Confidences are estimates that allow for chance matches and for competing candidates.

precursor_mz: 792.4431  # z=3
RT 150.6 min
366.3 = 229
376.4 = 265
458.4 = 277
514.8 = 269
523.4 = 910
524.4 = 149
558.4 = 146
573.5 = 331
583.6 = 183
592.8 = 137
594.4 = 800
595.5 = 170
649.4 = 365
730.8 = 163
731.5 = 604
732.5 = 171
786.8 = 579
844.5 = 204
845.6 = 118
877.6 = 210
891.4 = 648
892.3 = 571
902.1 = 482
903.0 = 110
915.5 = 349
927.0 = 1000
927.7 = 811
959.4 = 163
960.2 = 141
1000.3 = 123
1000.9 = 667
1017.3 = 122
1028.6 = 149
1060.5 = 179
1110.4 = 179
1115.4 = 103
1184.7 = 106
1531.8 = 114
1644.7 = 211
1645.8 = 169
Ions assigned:
376.4	y1 +K[+229.1629]
523.4	y2 +F
594.4	y3 +A
731.5	y4 +H
366.3	y4 2+
1060.5	y7 +SEL
730.8	y11 2+
902.1	y15 2+
959.4	y16 2+ +D
1017.3	y17 2+ +D
458.4	b2 +[+229.1629]-ID
573.5	b3 +D
915.5	b7
1028.6	b8 +L
514.8	b8 2+
558.4	b9 2+ +S
1644.7	b14
891.4	b15 2+ +H
927.0	b16 2+ +A
1000.9	b17 2+ +F
1184.7	b10-H2O
592.8	b10-H2O 2+
649.4	b11-H2O 2+
844.5	y5 or b6
1531.8	b13 or y12
786.8	precursor-H2O 3+
524.4	y2 M+1
595.5	y3 M+1
732.5	y4 M+1
1645.8	b14 M+1
Proposed sequence: [+229.1629]-IDDLTGALSSLSELHAFK[+229.1629] (prob. 0.99)
Modified residues: a TMT 6/10/11-plex tag on the N-terminus and a TMT 6/10/11-plex tag on K18
Chemical formula: C101[13C]8H177N23[15N]2O33
Monoisotopic mass: 2374.3150 Da
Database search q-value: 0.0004
Protein match: Alpha-2 globin (Q19LH2)
Residues the ladder does not order: L4-A7, S10-L11, S12-L14

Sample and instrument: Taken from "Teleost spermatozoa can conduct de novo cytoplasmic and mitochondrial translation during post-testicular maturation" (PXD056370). Derived from Sparus aurata. The protein sample was treated with trypsin for digestion. Fragmentation technique: CID. Fragment masses are of low resolution, good to about 0.5 m/z.